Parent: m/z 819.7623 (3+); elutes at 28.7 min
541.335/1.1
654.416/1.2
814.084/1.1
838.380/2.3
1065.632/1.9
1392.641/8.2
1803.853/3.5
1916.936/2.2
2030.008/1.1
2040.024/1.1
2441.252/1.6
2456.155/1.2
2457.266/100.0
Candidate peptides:
1. VSQLLIKPADPNC(+57.02)TVC(+57.02)KDDRK [90%]
Modifications: carbamidomethylation on C13 and carbamidomethylation on C16
Mass error: +5.5 ppm
Explained intensity: 98%
Bond coverage: 6 of 20
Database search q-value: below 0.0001
Taxon: Chryseobacterium nematophagum
Observed mass: 2456.265 Da
Labelled peaks: 541.34 (b5); 654.42 (b6); 814.08 (precursor-17(3+)); 838.38 (y14(2+)); 1065.63 (b10); 1392.64 (y11); 1803.85 (y15); 1916.94 (y16); 2030.01 (y17); 2040.02 (b18); 2457.27 (precursor)

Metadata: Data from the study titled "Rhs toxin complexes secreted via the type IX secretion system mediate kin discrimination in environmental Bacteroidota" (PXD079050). The sample was prepared from Chryseobacterium nematophagum. Sample details: material: culture supernatant (secreted proteins); genotype: wild type; time: overnight culture; extract: TCA precipitation. Enzymatic digestion was performed using trypsin. Note that the instrument was timsTOF HT.